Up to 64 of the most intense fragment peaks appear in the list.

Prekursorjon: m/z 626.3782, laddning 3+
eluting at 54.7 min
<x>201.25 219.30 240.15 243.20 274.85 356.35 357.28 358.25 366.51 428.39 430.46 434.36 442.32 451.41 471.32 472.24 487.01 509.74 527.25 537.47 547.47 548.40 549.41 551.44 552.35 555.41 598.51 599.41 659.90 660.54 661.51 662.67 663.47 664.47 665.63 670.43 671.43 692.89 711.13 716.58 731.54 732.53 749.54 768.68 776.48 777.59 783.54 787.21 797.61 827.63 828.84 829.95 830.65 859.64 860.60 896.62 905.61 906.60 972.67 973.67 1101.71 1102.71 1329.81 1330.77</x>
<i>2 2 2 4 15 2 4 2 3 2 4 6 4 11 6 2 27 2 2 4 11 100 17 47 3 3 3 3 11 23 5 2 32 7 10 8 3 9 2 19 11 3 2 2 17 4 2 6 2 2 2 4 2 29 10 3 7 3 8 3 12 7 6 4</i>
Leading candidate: [iTRAQ8plex]-ELIAQLELDPK[iTRAQ8plex]
Posterior probability: 0.99
Runners-up: none
Elemental formula: C71[13C]14H145N19[15N]2O25
Theoretical neutral mass: 1876.1131 Da
Mass error: -0.2 ppm
Bond coverage: 9 of 10
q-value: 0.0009
From protein: Ephexin-1 (Ngef, Q5BKC9)
Residues: 380-390
Neutral mass: 1876.113 Da
Residues whose order the peaks leave open: E1-L2
Assignments:
y1 451.41
y2 548.40
y2++ 274.85
y3 663.47
y4 776.48
y5 905.61
b2 547.47
b3 660.54
b4 731.54
b5 859.64
b5++ 430.46
b6 972.67
b6++ 487.01
b7 1101.71
b7++ 551.44
b9 1329.81
b9++ 665.63
y2 iso1 549.41
b3 iso1 661.51
y3 iso1 664.47
b4 iso1 732.53
y4 iso1 777.59
b5 iso1 860.60
y5 iso1 906.60
b6 iso1 973.67
b7 iso1 1102.71

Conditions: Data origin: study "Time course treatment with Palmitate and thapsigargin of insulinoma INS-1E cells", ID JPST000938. Sample: Rattus rattus. The sample: material: INS-1E insulinoma cells; strain: INS-1E. Enzymatic digestion was performed using trypsin. Tandem mass spectra were obtained on LTQ Orbitrap Velos by means of CID fragmentation. Low-resolution MS/MS; allow 0.5 m/z on fragment masses.